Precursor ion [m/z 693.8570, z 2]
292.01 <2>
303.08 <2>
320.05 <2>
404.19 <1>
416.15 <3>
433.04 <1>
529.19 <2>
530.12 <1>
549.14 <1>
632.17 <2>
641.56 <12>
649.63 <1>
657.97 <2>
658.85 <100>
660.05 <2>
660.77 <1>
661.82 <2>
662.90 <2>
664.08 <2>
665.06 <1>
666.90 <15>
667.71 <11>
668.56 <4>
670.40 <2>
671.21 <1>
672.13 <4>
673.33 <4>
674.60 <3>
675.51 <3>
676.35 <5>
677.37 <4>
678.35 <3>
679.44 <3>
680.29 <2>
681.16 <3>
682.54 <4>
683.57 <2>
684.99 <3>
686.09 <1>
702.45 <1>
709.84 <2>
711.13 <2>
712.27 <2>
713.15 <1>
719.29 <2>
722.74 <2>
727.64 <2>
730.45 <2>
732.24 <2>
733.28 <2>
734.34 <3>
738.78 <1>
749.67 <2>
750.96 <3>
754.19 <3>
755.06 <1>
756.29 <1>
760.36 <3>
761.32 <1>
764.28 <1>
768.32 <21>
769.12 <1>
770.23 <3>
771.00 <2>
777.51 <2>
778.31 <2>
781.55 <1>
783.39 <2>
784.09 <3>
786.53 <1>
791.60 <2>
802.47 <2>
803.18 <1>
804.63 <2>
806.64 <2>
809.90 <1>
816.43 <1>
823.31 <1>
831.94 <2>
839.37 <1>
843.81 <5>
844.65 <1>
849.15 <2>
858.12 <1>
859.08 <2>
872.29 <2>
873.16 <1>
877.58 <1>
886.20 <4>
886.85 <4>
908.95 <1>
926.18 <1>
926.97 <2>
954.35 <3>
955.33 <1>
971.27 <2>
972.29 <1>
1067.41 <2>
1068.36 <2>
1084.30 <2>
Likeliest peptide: (cam)-DFIDYFLIQR
Chance of being right: 35%
Runners-up: something unlisted (confidence 65%)
Neutral mass: 1385.699 Da
Fragment annotation: 416.15: y(3); 529.19: y(4); 676.35: y(5); 971.27: b(7); 972.29: b(7) 13C

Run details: Sample conditions: material: liver. Protein digestion was performed with trypsin. Fragmentation type: CID. Expect fragment mass errors of up to 0.5 m/z.